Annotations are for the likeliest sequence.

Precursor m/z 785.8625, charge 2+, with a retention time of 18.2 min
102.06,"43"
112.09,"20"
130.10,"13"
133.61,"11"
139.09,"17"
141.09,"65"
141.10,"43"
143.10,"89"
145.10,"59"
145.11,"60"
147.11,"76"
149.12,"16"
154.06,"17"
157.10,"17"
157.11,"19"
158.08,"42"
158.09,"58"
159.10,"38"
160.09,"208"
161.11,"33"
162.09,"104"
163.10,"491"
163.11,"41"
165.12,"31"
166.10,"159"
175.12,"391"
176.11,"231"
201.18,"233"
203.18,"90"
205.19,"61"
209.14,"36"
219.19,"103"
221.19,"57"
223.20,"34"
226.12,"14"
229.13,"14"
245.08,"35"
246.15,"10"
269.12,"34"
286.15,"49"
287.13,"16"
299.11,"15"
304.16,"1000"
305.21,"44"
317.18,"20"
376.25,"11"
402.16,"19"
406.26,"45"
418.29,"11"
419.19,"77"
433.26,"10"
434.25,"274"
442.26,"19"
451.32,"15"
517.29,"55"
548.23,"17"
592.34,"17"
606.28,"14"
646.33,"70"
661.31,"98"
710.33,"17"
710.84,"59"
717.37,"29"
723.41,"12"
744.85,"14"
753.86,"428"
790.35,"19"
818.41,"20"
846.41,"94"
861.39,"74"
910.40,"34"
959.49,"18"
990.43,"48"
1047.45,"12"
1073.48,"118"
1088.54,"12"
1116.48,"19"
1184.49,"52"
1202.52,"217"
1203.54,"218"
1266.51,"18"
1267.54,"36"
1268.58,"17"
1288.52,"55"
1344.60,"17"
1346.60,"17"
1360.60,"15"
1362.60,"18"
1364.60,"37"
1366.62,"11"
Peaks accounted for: no assignments
Best candidate: no confident match

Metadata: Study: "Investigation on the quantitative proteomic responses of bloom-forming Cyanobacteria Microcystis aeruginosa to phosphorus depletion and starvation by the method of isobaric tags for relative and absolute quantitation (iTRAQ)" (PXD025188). Biological source: Microcystis aeruginosa. Digestion of the proteins employed trypsin. Instrument used: Q Exactive HF. Fragmentation used: HCD.